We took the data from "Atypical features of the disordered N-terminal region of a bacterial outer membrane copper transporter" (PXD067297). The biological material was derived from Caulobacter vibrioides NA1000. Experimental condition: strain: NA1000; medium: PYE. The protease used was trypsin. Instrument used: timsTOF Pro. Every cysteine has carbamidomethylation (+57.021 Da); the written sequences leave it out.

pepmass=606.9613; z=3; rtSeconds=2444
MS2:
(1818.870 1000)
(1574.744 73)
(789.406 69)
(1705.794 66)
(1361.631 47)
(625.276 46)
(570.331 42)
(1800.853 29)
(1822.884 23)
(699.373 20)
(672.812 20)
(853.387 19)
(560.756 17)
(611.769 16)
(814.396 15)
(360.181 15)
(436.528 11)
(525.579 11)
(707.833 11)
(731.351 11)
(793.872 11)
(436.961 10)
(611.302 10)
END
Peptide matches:
1. IMNVIGEPIDEQGPIR + a calcium ion in place of two protons (+37.947 Da) (site open) - 40%
Annotation:
y(5)	570.33
y(6)	699.37
y(7)	814.40
y(12)	1361.63
y(14)	1574.74
y(15)	1705.79
y(15)++	853.39
y(12)-NH3++	672.81
precursor	1818.87